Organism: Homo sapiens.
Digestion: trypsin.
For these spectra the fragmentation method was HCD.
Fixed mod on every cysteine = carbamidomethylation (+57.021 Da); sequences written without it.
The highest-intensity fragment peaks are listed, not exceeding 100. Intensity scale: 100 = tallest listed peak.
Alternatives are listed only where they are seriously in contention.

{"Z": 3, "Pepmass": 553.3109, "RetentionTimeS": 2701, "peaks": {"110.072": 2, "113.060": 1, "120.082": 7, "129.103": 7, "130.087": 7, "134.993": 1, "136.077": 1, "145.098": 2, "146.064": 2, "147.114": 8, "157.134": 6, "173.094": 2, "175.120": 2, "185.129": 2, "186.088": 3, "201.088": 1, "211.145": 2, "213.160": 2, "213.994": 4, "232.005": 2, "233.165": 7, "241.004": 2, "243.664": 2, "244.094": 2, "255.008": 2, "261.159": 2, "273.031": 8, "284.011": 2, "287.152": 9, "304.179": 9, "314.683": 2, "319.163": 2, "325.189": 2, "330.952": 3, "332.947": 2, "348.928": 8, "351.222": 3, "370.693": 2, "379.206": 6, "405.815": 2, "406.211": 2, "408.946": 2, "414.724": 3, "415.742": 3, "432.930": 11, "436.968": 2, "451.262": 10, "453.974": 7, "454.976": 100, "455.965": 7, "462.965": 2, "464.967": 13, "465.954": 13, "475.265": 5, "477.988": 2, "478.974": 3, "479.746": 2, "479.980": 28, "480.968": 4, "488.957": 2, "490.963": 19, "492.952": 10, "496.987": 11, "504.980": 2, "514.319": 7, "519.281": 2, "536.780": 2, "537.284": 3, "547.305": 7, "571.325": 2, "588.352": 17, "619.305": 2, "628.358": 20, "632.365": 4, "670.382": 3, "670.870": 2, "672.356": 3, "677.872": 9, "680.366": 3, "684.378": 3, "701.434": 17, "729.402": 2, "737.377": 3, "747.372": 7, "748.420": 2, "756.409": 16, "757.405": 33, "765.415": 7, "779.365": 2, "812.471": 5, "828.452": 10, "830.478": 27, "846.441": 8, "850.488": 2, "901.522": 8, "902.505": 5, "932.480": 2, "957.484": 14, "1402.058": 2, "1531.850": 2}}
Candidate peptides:
1. FRPLNEAEILRGDK, leaning, 70%
2. FRPLNQ[Deamidated]AEILRGDK, doubtful, 20%
Precursor neutral mass: 1656.911 Da
Explained peaks for the leading candidate: 120.082 = imm(F), 129.103 = y1-H2O, 130.087 = y1-NH3, 147.114 = y1, 173.094 = internal EA-CO, 201.088 = internal EA, 211.145 = internal PL, 244.094 = internal NE, 287.152 = b2-NH3, 304.179 = b2, 314.683 = b5^2+, 319.163 = y3, 325.189 = internal PLN, 351.222 = y6^2+, 370.693 = b6-NH3^2+, 379.206 = b6^2+, 406.211 = b7-NH3^2+, 414.724 = b7^2+, 415.742 = y7^2+, 451.262 = y8^2+, 475.265 = y4, 514.319 = b4, 547.305 = p-H2O^3+, 571.325 = y5-NH3, 588.352 = y5, 628.358 = b5, 670.382 = b11^2+, 677.872 = y12^2+, 701.434 = y6, 756.409 = b13^2+, 757.405 = b6, 812.471 = y7-H2O, 828.452 = b7, 830.478 = y7, 901.522 = y8, 957.484 = b8